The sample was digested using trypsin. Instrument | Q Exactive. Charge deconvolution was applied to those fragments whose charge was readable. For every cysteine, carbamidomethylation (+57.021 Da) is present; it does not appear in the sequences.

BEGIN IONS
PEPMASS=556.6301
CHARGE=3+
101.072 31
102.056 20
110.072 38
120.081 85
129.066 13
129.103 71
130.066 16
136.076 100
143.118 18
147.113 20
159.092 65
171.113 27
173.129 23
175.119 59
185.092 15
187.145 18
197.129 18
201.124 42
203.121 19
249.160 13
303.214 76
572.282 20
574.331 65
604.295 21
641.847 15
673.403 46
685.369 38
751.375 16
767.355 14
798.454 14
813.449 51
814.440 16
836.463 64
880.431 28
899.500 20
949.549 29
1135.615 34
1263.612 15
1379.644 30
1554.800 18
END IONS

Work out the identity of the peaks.
- 175.119: y(1) +R
- 303.214: y(2) +K
- 574.331: y(5) +GVD
- 673.403: y(6) +V
- 836.463: y(7) +Y
- 949.549: y(8) +L
- 1135.615: y(10) +GE
- 641.847: y(11)(2+) +F
- 1554.800: y(15)
- 171.113: b(2) +IG
- 572.282: b(7)-H2O
- 143.118: a(2)
- 101.072: int(GA-CO)
- 129.066: int(GA)
- 102.056: imm(E)
- 120.081: imm(F)
- 136.076: imm(Y)

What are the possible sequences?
{"IGSGAFGELYVGVDKR": "confident, 99%"}

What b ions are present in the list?
b2.